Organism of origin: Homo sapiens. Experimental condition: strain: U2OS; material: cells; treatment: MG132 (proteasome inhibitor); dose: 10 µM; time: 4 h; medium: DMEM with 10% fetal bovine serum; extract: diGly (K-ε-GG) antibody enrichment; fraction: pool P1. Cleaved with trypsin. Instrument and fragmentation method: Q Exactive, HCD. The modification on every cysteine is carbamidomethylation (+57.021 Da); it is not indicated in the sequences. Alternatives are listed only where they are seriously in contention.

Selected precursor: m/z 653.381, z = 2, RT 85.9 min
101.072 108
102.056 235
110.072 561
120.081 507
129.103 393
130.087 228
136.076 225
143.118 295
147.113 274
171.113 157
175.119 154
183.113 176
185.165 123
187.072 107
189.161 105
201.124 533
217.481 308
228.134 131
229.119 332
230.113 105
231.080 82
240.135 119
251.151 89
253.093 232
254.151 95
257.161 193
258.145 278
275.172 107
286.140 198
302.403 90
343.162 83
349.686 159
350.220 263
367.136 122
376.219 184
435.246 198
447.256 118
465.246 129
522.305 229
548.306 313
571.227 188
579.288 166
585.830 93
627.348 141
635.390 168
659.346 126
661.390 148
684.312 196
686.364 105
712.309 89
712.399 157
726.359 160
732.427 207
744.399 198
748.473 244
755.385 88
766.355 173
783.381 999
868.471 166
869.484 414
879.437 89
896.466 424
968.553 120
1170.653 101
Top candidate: DLSK[GG]LLAYIR
ID confidence: very likely, 90%
Modifications: a diglycine remnant of ubiquitin on K4; Elemental formula: C59H100N16O17; Bonds covered: 5 of 9; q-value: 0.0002; Source protein: Kelch-like protein 5 (KLHL5, Q96PQ7); Organism: Homo sapiens; Observed mass: 1304.747 Da
Assigned peaks:
y1: 175.12
y4: 522.31
y5: 635.39
y6: 748.47
b2: 229.12
a2: 201.12
imm. Y: 136.08
Further peaks fit a co-eluting peptide: VIHDNFGIVEGLM[Oxidation]TTVHAITATQK/4 at m/z 653.59, with y1 147.11, y2 275.17, b3 350.22, y3 376.22, y4 447.26, b4 465.25, y5 548.31, b5 579.29, y6 661.39, b6 726.36, y7 732.43, b7 783.38, y8 869.48, b8 896.47, y9 968.55, y11 1170.65